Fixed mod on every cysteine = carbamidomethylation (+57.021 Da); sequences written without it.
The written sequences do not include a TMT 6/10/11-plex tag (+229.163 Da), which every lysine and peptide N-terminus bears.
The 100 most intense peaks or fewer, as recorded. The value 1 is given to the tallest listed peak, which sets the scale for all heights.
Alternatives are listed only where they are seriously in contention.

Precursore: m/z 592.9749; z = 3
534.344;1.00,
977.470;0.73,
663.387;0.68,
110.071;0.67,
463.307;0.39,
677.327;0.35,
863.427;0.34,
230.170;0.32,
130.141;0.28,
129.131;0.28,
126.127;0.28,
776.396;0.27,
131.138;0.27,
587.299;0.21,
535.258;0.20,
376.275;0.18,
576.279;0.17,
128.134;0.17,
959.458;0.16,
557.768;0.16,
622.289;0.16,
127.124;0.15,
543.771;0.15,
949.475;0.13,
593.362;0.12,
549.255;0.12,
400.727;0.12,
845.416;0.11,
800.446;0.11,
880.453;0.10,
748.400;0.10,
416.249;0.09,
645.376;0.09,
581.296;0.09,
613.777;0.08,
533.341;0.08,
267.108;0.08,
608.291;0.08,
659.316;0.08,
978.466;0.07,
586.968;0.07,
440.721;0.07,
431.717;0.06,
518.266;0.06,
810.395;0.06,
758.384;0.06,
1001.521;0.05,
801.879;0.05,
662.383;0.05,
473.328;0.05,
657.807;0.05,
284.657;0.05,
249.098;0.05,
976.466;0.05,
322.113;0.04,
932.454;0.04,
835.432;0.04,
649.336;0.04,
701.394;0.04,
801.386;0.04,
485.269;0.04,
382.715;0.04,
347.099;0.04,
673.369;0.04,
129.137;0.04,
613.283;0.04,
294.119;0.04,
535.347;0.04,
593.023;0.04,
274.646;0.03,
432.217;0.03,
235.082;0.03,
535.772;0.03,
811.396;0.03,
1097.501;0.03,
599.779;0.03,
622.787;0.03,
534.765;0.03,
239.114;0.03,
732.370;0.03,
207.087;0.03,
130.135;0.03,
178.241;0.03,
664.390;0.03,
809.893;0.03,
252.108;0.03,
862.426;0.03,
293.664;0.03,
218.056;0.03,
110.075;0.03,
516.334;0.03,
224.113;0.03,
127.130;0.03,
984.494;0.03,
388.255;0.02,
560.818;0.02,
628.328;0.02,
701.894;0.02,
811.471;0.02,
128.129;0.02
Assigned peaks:
* 534.344 = y3
* 977.470 = b6
* 663.387 = y4
* 110.071 = imm(H)
* 463.307 = y2
* 677.327 = b3
* 863.427 = b5
* 230.170 = tag ion
* 130.141 = tag reporter
* 129.131 = tag reporter
* 126.127 = tag reporter
* 776.396 = b4
* 131.138 = tag reporter
* 587.299 = parent-NH3+++
* 376.275 = y1
* 576.279 = b2
* 128.134 = tag reporter
* 959.458 = b6-H2O
* 557.768 = b7++
* 622.289 = b8++
* 127.124 = tag reporter
* 949.475 = a6
* 549.255 = b7-NH3++
* 400.727 = y5++
* 845.416 = b5-H2O
* 800.446 = y5
* 748.400 = a4
* 416.249 = b1
* 645.376 = y4-H2O
* 613.777 = b8-NH3++
* 267.108 = int. HE
* 659.316 = b3-H2O
* 978.466 = b6 M+1
* 586.968 = parent-H2O+++
* 758.384 = b4-H2O
* 1001.521 = y7
* 657.807 = b9++
* 249.098 = int. HE-H2O
* 835.432 = a5
* 649.336 = a3
* 129.137 = tag reporter
* 613.283 = b8-H2O++
* 535.347 = y3 M+1
* 1097.501 = b7-NH3
* 622.787 = b8++ M+1
* 239.114 = int. HE-CO
* 130.135 = tag reporter
* 664.390 = y4 M+1
* 252.108 = int. NH
* 516.334 = y3-H2O
* 224.113 = int. NH-CO
* 127.130 = tag reporter
* 984.494 = y7-NH3
* 388.255 = a1
* 128.129 = tag reporter
Candidate peptides: {"WCTVSNHEASK": "99%"}
Elemental formula: C71[13C]8H123N19[15N]2O23S
Calculated monoisotopic mass: 1775.9030 Da
Matched intensity: 80%
Backbone bonds with an ion: 10 of 10
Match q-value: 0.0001
From protein: Serotransferrin (TF, A0ABI7XZV6)
Taxon: Felis catus
Neutral mass: 1775.903 Da
Residues whose order the peaks leave open: none

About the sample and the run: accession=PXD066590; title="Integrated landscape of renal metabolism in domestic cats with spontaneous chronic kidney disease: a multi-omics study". Material from Felis catus was analysed. Experimental condition: material: kidney medulla. Digestion was done with trypsin. Acquisition instrument: Orbitrap Fusion Lumos.